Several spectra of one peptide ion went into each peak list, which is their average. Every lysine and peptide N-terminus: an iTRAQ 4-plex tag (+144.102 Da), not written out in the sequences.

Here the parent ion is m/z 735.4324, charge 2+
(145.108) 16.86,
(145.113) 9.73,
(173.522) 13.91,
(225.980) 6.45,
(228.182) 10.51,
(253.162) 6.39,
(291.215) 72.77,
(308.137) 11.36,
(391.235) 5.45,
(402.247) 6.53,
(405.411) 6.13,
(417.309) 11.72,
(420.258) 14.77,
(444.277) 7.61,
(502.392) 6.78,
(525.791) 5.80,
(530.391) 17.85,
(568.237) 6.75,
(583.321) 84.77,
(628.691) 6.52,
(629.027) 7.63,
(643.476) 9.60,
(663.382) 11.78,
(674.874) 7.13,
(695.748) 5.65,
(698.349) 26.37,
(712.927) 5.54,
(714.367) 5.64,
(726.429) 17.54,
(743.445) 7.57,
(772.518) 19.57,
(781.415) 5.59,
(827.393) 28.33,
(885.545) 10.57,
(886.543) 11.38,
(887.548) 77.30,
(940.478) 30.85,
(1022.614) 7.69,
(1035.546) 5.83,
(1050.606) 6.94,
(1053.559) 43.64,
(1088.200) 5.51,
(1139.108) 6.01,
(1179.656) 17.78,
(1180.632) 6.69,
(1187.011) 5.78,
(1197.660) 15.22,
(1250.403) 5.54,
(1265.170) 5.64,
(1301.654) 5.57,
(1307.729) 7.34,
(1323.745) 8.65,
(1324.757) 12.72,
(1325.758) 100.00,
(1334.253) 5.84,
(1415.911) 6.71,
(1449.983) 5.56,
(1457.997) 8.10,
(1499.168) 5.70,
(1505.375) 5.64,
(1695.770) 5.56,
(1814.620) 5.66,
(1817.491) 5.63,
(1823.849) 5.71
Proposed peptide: KLLEDYEK, high
PTMs: only the fixed ones
Matched intensity: 56%
From protein: Merozoite surface protein 1 (MSP1, Q8I0U8)
Taxon: Plasmodium falciparum
Assigned peaks: 291.215 (y1); 420.258 (y2); 583.321 (y3); 698.349 (y4); 827.393 (y5); 940.478 (y6); 1053.559 (y7); 417.309 (b1); 530.391 (b2); 643.476 (b3); 772.518 (b4); 887.548 (b5); 444.277 (b5(2+)); 1050.606 (b6); 1179.656 (b7); 402.247 (y2-H2O); 1035.546 (y7-H2O); 502.392 (a2); 1022.614 (a6); 726.429 (p-H2O(2+)); 145.108 (cleaved tag)

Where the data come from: Sample origin: Plasmodium falciparum. The data were collected using HCD fragmentation.